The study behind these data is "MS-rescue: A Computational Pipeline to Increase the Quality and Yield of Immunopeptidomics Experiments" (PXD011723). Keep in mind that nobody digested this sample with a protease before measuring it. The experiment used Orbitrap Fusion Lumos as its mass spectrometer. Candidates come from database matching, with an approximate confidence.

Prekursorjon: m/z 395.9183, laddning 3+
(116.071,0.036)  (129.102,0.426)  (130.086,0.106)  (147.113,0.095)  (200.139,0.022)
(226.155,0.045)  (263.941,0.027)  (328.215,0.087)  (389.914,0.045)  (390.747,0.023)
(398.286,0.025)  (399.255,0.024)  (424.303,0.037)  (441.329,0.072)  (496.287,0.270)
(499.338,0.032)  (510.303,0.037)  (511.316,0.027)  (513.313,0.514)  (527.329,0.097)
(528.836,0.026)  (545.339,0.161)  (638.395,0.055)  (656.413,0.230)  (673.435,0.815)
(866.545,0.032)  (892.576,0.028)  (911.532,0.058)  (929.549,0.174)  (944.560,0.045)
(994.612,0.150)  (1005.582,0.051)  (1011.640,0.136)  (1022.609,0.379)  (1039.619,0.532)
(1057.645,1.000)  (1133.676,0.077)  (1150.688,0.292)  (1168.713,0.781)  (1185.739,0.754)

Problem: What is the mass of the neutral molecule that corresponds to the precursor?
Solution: 1184.733 Da, obtained as 3 × (m/z − 1.00728).

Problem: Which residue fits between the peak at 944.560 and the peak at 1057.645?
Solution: Measured gap 113.085 versus residue mass 113.084: a match to leucine or isoleucine (L/I).

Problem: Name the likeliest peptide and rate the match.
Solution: KLRDKRLEK (secure)

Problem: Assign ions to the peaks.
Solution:
1057.645  y8
673.435  y5
1185.739  p
513.313  b4
129.102  y1-H2O
1022.609  b8-NH3
496.287  b4-NH3
656.413  y5-NH3
545.339  y4
130.086  y1-NH3
527.329  y4-H2O
147.113  y1
328.215  y5-H2O^2
944.560  y7
389.914  p-H2O^3
892.576  b7-H2O
511.316  b8-H2O^2
398.286  b3
399.255  b6^2
390.747  b6-NH3^2

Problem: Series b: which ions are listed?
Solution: b3, b4 and b6.

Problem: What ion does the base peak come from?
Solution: m/z 1057.645 represents y8, namely the last 8 residues (LRDKRLEK), charge 1+.